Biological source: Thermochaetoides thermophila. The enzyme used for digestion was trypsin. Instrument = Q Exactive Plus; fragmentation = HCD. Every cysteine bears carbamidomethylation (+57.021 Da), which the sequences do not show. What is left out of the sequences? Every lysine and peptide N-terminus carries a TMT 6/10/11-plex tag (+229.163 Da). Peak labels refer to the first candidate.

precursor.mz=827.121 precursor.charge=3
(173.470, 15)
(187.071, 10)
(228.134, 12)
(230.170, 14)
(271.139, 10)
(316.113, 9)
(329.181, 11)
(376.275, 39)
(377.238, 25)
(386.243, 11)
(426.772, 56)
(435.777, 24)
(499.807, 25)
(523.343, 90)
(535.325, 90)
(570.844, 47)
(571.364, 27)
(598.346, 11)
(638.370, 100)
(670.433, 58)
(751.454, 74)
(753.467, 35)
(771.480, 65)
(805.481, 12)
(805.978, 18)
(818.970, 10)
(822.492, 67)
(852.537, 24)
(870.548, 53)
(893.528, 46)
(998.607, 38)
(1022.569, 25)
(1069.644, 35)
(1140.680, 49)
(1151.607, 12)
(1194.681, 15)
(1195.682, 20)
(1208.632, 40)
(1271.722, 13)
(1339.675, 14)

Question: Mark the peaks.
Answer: 187.071 is int GE, 228.134 is int VQ, 230.170 is tag ion, 271.139 is int QAA, 316.113 is int GEE, 329.181 is int TVQ, 376.275 is y1+, 523.343 is y2+, 571.364 is b3+, 638.370 is y3+, 670.433 is b4+, 751.454 is y4+, 753.467 is b5-H2O+, 771.480 is b5+, 822.492 is y5+, 852.537 is b6-H2O+, 870.548 is b6+, 893.528 is y6+, 998.607 is b7+, 1022.569 is y7+, 1069.644 is b8+, 1140.680 is b9+, 1151.607 is y8+, 1208.632 is y9+, 1271.722 is b10+, 1339.675 is y10+

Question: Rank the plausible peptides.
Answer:
- DLLVTVQAAMGEEAAIDFK | 99%

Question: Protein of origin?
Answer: Eukaryotic translation initiation factor 5A (CTHT_0029800, G0S8G5, Chaetomium thermophilum), residues 137 to 155.

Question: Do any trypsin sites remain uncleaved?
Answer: Zero.

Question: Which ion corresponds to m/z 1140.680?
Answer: You are looking at b9+ at m/z 1140.680, which corresponds to the first 9 residues (DLLVTVQAA), charge 1+.